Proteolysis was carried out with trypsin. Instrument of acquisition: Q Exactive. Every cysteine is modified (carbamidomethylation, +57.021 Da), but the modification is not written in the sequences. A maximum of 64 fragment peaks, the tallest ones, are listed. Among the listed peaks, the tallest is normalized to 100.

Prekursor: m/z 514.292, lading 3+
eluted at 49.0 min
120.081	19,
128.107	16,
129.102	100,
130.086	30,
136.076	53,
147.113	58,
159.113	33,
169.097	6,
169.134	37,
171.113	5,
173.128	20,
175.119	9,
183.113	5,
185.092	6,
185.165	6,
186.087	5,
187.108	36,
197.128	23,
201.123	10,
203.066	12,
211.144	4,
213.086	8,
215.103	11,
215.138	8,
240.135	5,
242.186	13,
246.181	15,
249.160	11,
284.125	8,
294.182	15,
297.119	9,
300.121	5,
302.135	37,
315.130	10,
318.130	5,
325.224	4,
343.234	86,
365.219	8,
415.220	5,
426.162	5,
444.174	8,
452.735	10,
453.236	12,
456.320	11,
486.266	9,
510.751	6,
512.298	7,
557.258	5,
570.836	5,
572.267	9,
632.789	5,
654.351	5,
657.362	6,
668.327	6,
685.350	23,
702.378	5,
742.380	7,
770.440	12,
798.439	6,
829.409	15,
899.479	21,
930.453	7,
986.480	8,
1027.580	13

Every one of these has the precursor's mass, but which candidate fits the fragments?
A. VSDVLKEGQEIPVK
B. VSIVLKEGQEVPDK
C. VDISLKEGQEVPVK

Answer: A
Compare the matched b and y ions: 10 for A, 2 for B and 5 for C.

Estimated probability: 0.99
Annotation: y1-H2O 129.102 | y1-NH3 130.086 | y1 147.113 | a2 159.113 | b2-H2O 169.097 | b2 187.108 | y2 246.181 | b3-H2O 284.125 | int EGQ-H2O 297.119 | b3 302.135 | int EGQ 315.130 | y3-H2O 325.224 | y3 343.234 | int SDVL 415.220 | int EGQE 444.174 | y4 456.320 | y10²⁺ 570.836 | y7 770.440 | y8 899.479 | y9 1027.580